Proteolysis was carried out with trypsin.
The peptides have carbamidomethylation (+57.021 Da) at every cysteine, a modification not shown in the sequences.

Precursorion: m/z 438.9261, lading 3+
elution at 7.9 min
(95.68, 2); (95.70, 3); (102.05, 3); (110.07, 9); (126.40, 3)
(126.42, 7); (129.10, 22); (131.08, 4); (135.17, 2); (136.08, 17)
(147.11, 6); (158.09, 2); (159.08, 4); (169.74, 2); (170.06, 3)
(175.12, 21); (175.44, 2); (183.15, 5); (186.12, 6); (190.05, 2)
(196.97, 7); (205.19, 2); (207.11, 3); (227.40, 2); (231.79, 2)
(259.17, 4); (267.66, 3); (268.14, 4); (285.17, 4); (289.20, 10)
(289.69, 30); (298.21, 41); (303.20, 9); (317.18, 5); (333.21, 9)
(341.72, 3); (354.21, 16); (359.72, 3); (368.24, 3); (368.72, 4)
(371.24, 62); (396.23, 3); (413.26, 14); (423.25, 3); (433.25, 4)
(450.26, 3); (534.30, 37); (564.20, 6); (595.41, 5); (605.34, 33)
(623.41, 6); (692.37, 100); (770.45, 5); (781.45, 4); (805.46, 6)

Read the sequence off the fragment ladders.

The precursor has m/z 438.9261 and charge 3+, which gives a neutral mass of 1313.756 Da.

Reading from the C-terminal end, the y series starts at water plus a proton (19.018):
y1 175.12: +156.10 = R
y3 371.24: +196.12 = tentatively P + V, order unknown
y4 534.30: +163.06 = Y
y5 605.34: +71.04 = A
y6 692.37: +87.03 = S
y7 805.46: +113.09 = L/I
Taking the last y ion from MH+ leaves 509.30 = residues left unassigned

b ladder from the N-terminus, baseline proton = 1.007:
b2 285.17: +284.16 = tentatively Q + R, order unknown
b3 413.26: +128.09 = K
b5 623.41: +210.15 = tentatively L/I + P, order unknown

Given the precursor mass, the b ion at 413.26 and the y ion at 805.46 break bonds that are 97.05 apart: P

Putting the steps together: (284.16 Da)KPLSAY(196.12 Da)R. This is not a full sequence. Mass does not tell L from I, so L stands for either.

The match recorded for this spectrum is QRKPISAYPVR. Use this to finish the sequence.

Gap 284.16 -> QR (284.160)
Gap 196.12 -> PV (196.121)
Total: 1313.757 Da calculated, 1313.756 Da from the precursor.

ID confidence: near certain
Fragment ions:
175.12  y1 +R
371.24  y3 +PV
186.12  y3(2+)
534.30  y4 +Y
267.66  y4(2+)
605.34  y5 +A
692.37  y6 +S
805.46  y7 +I
285.17  b2 +QR
413.26  b3 +K
623.41  b5 +PI
158.09  y1-NH3
354.21  y3-NH3
268.14  b2-NH3
396.23  b3-NH3
303.20  b5-H2O(2+)
595.41  a5
433.25  precursor-NH3(3+)
131.08  int(SA-CO)
159.08  int(SA)
136.08  Y immonium